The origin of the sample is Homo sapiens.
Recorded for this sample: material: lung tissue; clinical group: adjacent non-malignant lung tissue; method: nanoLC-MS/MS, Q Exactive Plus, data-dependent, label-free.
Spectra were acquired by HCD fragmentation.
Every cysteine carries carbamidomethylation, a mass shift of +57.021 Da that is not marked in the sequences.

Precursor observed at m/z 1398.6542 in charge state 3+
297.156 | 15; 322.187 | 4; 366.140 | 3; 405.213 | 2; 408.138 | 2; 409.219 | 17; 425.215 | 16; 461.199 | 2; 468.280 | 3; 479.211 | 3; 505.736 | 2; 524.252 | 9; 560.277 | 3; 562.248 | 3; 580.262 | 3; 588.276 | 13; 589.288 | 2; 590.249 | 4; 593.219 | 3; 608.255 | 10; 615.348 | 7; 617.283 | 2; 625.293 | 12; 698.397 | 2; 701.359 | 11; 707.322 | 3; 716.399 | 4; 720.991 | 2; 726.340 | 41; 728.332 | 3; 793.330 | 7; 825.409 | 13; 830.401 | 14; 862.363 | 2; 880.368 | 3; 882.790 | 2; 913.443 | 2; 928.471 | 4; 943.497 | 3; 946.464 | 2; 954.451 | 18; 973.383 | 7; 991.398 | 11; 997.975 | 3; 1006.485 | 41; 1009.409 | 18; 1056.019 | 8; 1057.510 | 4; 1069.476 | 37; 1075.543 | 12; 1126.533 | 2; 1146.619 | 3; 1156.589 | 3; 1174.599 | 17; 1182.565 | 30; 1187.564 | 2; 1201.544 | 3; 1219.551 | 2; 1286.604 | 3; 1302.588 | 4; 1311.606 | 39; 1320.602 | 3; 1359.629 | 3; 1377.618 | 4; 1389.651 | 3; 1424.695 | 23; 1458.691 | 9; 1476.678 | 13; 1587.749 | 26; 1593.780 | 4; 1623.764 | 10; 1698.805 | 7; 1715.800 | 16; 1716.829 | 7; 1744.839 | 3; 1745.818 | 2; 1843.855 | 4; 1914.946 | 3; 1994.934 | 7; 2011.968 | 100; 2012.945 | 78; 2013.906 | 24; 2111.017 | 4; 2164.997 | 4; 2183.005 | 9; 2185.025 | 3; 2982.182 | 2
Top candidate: SIYDEGQSEPLTGVFTTEEVPAQQYLEIDEVTTDSFR (prob. 0.99)
Elemental formula: C184H277N43O69
Monoisotopic mass: 4192.9488 Da
Error: -1.9 ppm
Bond coverage: 26 of 36
Protein match: Collagen alpha-1(XIV) chain (COL14A1, Q05707)
Location: 605-641
Protein's organism: Homo sapiens
Measured neutral mass: 4192.941 Da
Residues the ladder does not order: S1-D4, G6-Q7, P10-L11, T16-E19, P21-A22, F36-R37
Assigned peaks:
297.156 → PAQ internal
322.187 → y2
405.213 → QYL internal
408.138 → YDE internal
409.219 → y3
425.215 → PAQQ internal
461.199 → b4-H2O
468.280 → PLTGV internal
479.211 → b4
524.252 → y4
580.262 → a5
588.276 → PAQQY internal
590.249 → b5-H2O
608.255 → b5
615.348 → PLTGVF internal
625.293 → y5
701.359 → PAQQYL internal
726.340 → y6
793.330 → b7
825.409 → y7
862.363 → b8-H2O
880.368 → b8
913.443 → y15-H2O++
954.451 → y8
991.398 → b9-H2O
997.975 → y17-NH3++
1006.485 → y17++
1009.409 → b9
1056.019 → y18++
1069.476 → y9
1182.565 → y10
1201.544 → b11-H2O
1219.551 → b11
1302.588 → b12-H2O
1311.606 → y11
1320.602 → b12
1359.629 → y23++
1377.618 → b13
1424.695 → y12
1458.691 → b14-H2O
1476.678 → b14
1587.749 → y13
1623.764 → b15
1698.805 → y14-NH3
1715.800 → y14
1843.855 → y15
1994.934 → y17-NH3
2011.968 → y17
2111.017 → y18
2164.997 → b20-H2O
2183.005 → b20